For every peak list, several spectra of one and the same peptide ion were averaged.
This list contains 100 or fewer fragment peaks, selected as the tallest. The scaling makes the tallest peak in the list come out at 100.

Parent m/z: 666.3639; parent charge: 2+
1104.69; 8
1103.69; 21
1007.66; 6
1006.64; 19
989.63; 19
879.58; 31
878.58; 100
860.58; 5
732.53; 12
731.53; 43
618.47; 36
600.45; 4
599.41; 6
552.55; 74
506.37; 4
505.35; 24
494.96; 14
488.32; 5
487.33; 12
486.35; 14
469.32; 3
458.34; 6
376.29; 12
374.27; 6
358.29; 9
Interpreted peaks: 358.29 is y3-H2O; 376.29 is y3; 494.96 is y8-H2O++; 505.35 is y4; 506.37 is y4 13C; 552.55 is y9++; 618.47 is y5; 731.53 is y6; 732.53 is y6 13C; 860.58 is y7-H2O; 878.58 is y7; 879.58 is y7 13C; 989.63 is y8-NH3; 1006.64 is y8; 1007.66 is y8 13C; 1103.69 is y9; 1104.69 is y9 13C
Peptide candidates: {"LDPQFLLEQTK": "confident"}
Modified residues: none | Backbone bonds with an ion: 7 of 10 | Order taken from the database: L1-D2, Q9-K11

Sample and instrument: Biological source: Zea mays. Fragmentation was carried out by HCD. Low-resolution MS/MS; allow 0.5 m/z on fragment masses.